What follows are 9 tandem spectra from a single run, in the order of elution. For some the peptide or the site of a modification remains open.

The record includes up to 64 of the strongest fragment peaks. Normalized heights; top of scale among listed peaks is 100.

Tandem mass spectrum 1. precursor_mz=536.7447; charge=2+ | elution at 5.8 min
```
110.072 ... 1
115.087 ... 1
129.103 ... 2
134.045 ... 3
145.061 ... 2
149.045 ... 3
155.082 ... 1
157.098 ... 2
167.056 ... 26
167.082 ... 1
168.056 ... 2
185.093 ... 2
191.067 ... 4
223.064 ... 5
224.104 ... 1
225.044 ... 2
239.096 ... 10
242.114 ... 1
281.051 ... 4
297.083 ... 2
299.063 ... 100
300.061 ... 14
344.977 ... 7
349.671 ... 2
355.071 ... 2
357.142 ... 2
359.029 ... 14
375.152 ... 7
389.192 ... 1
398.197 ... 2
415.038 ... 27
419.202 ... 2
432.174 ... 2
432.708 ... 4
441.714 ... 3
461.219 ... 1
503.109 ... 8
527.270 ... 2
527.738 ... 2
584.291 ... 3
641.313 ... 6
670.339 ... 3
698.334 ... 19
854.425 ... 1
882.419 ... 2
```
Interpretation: GGARGGAGGGPSGD
Certainty: secure
Backbone bonds with an ion: 7 of 13
Species: Mus musculus
Neutral mass: 1071.475 Da
Marked peaks: y1 at 134.05, y2 at 191.07, internal GPS-H2O at 224.10, internal GPS at 242.11, b10^2 at 349.67, y4-H2O at 357.14, y4 at 375.15, b11-H2O^2 at 389.19, b11^2 at 398.20, y5 at 432.17, b12-H2O^2 at 432.71, b12^2 at 441.71, b13-H2O^2 at 461.22, b7 at 527.27, precursor-H2O^2 at 527.74, b8 at 584.29, b9 at 641.31, a10 at 670.34, b10 at 698.33, a12 at 854.43, b12 at 882.42

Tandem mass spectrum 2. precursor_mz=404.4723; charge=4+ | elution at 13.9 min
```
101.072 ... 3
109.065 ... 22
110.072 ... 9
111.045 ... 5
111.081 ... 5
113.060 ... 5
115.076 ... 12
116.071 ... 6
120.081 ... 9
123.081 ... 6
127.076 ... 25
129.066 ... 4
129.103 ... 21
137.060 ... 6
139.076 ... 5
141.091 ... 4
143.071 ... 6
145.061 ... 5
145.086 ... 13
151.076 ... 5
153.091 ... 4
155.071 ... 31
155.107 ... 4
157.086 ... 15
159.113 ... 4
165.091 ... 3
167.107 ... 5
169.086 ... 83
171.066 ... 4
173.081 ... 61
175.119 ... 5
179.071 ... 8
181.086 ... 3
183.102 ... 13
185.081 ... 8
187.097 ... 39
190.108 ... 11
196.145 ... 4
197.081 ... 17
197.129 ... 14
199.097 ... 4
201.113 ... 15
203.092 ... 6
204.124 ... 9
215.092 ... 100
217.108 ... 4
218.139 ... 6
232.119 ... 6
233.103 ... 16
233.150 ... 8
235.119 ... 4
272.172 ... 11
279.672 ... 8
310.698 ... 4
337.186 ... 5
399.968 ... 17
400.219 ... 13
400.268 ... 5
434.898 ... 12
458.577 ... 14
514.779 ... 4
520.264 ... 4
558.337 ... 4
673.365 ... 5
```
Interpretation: QLAGTRESVDSAKPR
Certainty: probable
Backbone bonds with an ion: 7 of 14
Species: Mus musculus
Neutral mass: 1613.860 Da
Marked peaks: a1 at 101.07, y1 at 175.12, y2 at 272.17, y5^2 at 279.67, y6^2 at 337.19, precursor-H2O^4 at 399.97, precursor-H2O^4 iso1 at 400.22, y3 at 400.27, y12^3 at 434.90, y13^3 at 458.58, b10-H2O^2 at 520.26, y5 at 558.34, y6 at 673.37

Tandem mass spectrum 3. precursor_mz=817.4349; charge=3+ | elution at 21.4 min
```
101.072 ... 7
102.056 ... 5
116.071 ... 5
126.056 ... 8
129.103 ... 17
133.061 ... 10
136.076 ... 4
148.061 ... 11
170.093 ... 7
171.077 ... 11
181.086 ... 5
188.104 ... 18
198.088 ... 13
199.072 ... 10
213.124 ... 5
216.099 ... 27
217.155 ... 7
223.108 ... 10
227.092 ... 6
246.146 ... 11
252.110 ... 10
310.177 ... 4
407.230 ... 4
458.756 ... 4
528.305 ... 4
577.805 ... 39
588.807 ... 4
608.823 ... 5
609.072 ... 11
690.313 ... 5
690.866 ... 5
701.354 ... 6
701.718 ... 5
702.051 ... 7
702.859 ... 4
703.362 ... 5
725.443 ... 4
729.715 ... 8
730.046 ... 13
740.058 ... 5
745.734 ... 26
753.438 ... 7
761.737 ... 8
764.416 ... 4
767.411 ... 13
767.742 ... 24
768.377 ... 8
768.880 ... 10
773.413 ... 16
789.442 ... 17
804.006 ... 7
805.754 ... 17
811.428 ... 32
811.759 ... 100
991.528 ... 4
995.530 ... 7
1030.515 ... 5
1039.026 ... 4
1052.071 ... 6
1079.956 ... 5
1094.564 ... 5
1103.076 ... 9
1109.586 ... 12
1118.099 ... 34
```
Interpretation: QSPGVLTAARERKHEEGTEKLN
Certainty: uncertain
Neutral mass: 2449.283 Da
Marked peaks: a1 at 101.07, immonium E at 102.06, y1 at 133.06, a2 at 188.10, b2-H2O at 198.09, b2-NH3 at 199.07, b2 at 216.10, y2 at 246.15, y20^3 at 745.73, precursor-H2O^3 at 811.43, precursor-NH3^3 at 811.76, y17^2 at 991.53, b19-NH3^2 at 1030.52, b19^2 at 1039.03, b20-NH3^2 at 1094.56, b20^2 at 1103.08, y20-NH3^2 at 1109.59, y20^2 at 1118.10

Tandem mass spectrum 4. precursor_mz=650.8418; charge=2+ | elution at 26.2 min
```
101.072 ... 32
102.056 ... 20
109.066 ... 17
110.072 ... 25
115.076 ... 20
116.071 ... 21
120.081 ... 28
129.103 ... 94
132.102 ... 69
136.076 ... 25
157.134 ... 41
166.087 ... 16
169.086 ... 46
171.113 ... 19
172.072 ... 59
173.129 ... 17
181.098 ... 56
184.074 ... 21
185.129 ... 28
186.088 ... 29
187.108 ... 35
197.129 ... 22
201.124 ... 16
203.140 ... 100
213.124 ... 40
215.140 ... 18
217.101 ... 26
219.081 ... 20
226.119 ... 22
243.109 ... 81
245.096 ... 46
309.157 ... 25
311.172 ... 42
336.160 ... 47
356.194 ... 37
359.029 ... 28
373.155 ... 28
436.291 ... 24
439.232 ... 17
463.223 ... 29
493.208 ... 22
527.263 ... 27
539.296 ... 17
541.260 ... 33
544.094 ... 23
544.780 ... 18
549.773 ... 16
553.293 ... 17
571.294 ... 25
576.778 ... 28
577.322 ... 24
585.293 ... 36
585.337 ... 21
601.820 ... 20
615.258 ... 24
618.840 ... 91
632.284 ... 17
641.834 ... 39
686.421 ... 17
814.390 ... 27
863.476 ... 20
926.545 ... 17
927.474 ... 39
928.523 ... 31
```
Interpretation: M[Oxidation]PQNQKAIGNAL
Certainty: secure
Backbone bonds with an ion: 8 of 11
Species: Mus musculus
Neutral mass: 1299.669 Da
Marked peaks: immonium Q at 101.07, y1 at 132.10, b2-CH4SO at 181.10, y2-H2O at 185.13, y2 at 203.14, a2 at 217.10, internal GNA at 243.11, b2 at 245.10, b3-CH4SO at 309.16, y4-H2O at 356.19, b3 at 373.16, b10-NH3^2 at 541.26, b10^2 at 549.77, b11-NH3^2 at 576.78, y11^2 at 577.32, b11^2 at 585.29, b5 at 615.26, precursor-CH4SO^2 at 618.84, precursor-H2O^2 at 641.83, y7 at 686.42, b7 at 814.39, b8-CH4SO at 863.48, b8 at 927.47, y9 at 928.52

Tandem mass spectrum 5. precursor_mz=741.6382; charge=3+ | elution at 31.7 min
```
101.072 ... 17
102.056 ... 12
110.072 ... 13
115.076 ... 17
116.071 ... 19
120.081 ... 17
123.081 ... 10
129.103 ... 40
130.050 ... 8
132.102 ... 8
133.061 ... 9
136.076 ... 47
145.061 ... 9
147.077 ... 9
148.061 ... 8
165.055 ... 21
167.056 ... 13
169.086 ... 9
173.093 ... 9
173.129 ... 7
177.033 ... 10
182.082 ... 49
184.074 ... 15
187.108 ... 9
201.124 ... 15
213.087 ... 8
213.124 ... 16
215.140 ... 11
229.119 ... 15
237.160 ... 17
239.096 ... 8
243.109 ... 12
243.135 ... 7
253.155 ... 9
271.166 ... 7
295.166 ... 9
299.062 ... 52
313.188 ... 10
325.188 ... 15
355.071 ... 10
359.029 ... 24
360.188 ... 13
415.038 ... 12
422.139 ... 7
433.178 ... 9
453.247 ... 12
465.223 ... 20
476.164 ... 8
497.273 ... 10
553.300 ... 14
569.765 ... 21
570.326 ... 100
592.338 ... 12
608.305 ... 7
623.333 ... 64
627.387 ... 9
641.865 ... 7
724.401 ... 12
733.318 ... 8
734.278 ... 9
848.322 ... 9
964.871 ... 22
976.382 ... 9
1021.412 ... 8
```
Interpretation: M[Oxidation]ARDEDGGQDGDQVGHEDLY
Certainty: probable
Backbone bonds with an ion: 6 of 19
Species: Mus musculus
Neutral mass: 2221.893 Da
Marked peaks: immonium Q at 101.07, immonium E at 102.06, immonium H at 110.07, immonium Y at 136.08, y1 at 182.08, y2 at 295.17, y6 at 733.32, b6 at 734.28, b8 at 848.32, b18^2 at 964.87, b9 at 976.38, b19^2 at 1021.41

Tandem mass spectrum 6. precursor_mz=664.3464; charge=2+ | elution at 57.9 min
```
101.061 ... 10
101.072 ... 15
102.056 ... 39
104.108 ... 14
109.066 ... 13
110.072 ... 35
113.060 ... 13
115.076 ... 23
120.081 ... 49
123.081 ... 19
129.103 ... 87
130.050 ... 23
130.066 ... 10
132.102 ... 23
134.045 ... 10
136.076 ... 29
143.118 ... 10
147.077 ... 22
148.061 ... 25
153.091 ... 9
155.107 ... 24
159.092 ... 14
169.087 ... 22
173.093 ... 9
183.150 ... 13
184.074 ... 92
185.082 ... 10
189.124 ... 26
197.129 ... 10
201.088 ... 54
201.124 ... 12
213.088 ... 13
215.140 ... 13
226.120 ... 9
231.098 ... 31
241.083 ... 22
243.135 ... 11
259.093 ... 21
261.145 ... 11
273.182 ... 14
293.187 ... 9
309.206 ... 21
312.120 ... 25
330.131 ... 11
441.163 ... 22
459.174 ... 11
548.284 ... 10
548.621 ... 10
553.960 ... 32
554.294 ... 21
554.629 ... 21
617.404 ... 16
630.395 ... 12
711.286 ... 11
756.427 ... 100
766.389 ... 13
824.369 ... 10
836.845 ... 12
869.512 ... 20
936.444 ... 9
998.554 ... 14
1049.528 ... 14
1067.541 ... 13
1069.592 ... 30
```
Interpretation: EEAEIPRELIE
Certainty: secure
Backbone bonds with an ion: 6 of 10
Species: Mus musculus
Neutral mass: 1326.678 Da
Marked peaks: a1 at 102.06, y1-H2O at 130.05, y1 at 148.06, a2 at 231.10, b2-H2O at 241.08, y2-H2O at 243.14, b2 at 259.09, y2 at 261.15, b3-H2O at 312.12, b3 at 330.13, b4-H2O at 441.16, b4 at 459.17, y6 at 756.43, y7 at 869.51, b8-H2O at 936.44, y8 at 998.55, b9-H2O at 1049.53, b9 at 1067.54, y9 at 1069.59

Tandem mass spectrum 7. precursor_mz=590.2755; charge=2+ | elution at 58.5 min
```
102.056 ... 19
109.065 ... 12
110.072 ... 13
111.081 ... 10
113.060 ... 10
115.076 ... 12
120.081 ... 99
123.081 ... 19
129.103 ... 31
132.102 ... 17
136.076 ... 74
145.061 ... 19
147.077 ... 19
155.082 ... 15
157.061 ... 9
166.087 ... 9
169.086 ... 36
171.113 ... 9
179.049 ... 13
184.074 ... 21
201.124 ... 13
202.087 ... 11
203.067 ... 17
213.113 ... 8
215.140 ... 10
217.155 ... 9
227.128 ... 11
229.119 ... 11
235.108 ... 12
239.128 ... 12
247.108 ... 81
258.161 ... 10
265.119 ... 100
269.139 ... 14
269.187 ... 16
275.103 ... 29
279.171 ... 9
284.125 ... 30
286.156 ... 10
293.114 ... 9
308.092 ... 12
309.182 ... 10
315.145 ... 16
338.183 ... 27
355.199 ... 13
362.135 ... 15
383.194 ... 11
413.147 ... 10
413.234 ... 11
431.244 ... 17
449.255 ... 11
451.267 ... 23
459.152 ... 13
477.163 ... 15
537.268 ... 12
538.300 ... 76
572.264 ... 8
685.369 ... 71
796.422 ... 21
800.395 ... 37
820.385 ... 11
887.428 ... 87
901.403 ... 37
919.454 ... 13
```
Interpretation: EYSDFSIRY
Certainty: secure
Backbone bonds with an ion: 6 of 8
Species: Mus musculus
Neutral mass: 1178.536 Da
Marked peaks: a1 at 102.06, immonium F at 120.08, immonium Y at 136.08, internal SI at 201.12, internal SD at 203.07, internal FS at 235.11, a2 at 265.12, b2-H2O at 275.10, b2 at 293.11, y2 at 338.18, b3-H2O at 362.14, y3 at 451.27, b4-H2O at 477.16, y4 at 538.30, y5 at 685.37, y6 at 800.40, y7 at 887.43

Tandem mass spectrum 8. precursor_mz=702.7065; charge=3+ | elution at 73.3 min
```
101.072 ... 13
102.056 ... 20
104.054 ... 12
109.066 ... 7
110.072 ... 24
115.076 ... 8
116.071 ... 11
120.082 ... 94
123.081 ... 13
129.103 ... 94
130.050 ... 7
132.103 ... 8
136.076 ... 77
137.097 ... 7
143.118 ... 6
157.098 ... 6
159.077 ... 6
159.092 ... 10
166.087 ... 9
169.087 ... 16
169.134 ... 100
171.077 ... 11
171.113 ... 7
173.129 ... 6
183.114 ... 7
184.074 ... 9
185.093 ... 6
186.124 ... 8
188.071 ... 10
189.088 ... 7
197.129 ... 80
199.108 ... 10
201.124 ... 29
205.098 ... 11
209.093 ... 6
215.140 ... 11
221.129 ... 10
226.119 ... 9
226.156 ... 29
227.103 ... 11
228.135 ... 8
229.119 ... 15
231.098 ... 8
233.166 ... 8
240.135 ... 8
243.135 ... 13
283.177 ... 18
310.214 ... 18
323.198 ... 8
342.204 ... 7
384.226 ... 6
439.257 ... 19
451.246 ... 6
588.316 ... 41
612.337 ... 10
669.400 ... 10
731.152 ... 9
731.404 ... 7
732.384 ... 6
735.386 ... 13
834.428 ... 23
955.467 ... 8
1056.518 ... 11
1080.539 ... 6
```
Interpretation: PVLEPGKTEVTGYFPKGTW
Certainty: probable
Backbone bonds with an ion: 8 of 18
Species: Mus musculus
Neutral mass: 2105.098 Da
Marked peaks: immonium E at 102.06, immonium F at 120.08, immonium Y at 136.08, internal TG at 159.08, immonium W at 159.09, a2 at 169.13, internal VT-CO at 173.13, internal VT-H2O at 183.11, internal GK at 186.12, b2 at 197.13, internal EP-CO at 199.11, internal VT at 201.12, y1 at 205.10, internal EP-H2O at 209.09, internal LE-CO at 215.14, internal PK at 226.16, internal EP at 227.10, internal EV at 229.12, internal TE at 231.10, internal LE at 243.14, internal PGK at 283.18, b3 at 310.21, internal VLE at 342.20, internal PGKT at 384.23, b4 at 439.26, y5 at 588.32, internal PGKTEV at 612.34, y6 at 735.39, y15^2 at 834.43, y8 at 955.47, y9 at 1056.52

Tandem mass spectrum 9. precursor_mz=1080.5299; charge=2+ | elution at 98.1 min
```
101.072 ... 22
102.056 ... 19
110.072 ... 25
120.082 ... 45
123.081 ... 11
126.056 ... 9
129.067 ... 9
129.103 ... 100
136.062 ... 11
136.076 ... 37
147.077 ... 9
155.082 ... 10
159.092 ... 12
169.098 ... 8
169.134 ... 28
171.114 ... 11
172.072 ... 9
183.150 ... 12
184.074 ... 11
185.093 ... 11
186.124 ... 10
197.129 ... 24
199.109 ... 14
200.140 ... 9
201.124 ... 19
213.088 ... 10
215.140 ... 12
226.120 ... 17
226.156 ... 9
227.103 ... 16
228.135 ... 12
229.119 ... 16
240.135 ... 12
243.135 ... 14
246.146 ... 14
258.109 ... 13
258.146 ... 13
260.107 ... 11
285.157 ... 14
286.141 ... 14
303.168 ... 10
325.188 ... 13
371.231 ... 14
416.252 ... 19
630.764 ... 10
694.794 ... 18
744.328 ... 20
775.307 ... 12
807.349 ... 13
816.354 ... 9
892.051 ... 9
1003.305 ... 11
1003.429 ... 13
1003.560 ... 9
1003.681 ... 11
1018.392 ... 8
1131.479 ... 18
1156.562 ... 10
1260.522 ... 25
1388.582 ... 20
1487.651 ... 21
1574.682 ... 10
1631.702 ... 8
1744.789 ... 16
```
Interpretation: RENEMDENLEQVSGIIGNL
Certainty: probable
Backbone bonds with an ion: 11 of 18
Species: Mus musculus
Neutral mass: 2159.045 Da
Marked peaks: immonium Q at 101.07, immonium E at 102.06, y2-H2O at 228.14, y2-NH3 at 229.12, internal SGI-H2O at 240.14, y2 at 246.15, internal SGI at 258.15, y3-H2O at 285.16, y3-NH3 at 286.14, y3 at 303.17, internal SGII at 371.23, y4 at 416.25, b10^2 at 630.76, b11^2 at 694.79, b12^2 at 744.33, b6 at 775.31, b14-H2O^2 at 807.35, b14^2 at 816.35, b8 at 1018.39, b9 at 1131.48, b10 at 1260.52, b11 at 1388.58, b12 at 1487.65, b13 at 1574.68, b14 at 1631.70, b15 at 1744.79

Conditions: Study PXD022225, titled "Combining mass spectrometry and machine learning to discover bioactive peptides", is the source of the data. Sampled organism(s): Mus musculus. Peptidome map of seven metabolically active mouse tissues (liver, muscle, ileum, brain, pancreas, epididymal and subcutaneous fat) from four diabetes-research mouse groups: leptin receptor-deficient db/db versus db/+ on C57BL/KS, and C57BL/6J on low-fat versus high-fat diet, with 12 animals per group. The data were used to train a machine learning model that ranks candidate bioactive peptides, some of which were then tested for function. Sample conditions: material: brain; strain: C57BL/KS; genotype: Lepr db/+; health: lean control; time: age 15 weeks. Undigested sample; no protease applied. Fragmented by HCD.